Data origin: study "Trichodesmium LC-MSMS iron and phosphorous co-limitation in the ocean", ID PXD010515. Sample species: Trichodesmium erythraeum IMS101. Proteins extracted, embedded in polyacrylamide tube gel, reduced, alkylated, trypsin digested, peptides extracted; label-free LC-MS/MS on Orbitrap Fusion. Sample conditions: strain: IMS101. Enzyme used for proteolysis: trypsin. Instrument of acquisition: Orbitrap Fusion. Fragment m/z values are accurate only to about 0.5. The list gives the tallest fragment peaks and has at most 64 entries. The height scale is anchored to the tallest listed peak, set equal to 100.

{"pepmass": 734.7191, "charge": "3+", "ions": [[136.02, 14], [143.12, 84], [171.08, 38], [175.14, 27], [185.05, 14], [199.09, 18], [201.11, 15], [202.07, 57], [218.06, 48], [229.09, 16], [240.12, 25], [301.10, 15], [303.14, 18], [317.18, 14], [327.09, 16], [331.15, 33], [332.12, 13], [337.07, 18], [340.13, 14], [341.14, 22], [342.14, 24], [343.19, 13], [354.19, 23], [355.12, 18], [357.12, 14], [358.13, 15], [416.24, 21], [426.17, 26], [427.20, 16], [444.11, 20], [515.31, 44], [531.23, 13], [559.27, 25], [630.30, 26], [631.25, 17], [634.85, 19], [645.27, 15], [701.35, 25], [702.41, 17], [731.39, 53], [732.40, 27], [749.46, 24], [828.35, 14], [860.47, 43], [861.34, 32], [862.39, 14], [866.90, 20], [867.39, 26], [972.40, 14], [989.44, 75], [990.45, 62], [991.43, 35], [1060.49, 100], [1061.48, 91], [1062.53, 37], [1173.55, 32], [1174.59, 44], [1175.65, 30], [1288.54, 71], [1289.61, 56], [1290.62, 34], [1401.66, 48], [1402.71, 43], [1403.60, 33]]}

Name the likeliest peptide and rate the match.
- GISNVGC(cam)IIDLAEETDVIKR	0.99

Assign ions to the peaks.
y_1 +R at 175.14 | y_2 +K at 303.14 | y_3 +I at 416.24 | y_4 +V at 515.31 | y_5 +D at 630.30 | y_6 +T at 731.39 | y_7 +E at 860.47 | y_8 +E at 989.44 | y_9 +A at 1060.49 | y_10 +L at 1173.55 | y_11 +D at 1288.54 | y_11^2+ at 645.27 | y_12 +I at 1401.66 | y_12^2+ at 701.35 | y_14^3+ +C(cam)I at 559.27 | y_15^2+ +G at 866.90 | b_2 +GI at 171.08 | y_8-NH3 at 972.40 | b_3-H2O at 240.12 | b_4-H2O at 354.19 | a_2 at 143.12 | y_6 M+1 at 732.40 | y_11 M+1 at 1289.61 | y_12 M+1 at 1402.71

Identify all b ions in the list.
b2.

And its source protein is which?
Protein RecA (recA, Q111E0), residues 270 to 289.

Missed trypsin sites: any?
The chain stayed uncut after K19, which makes 1.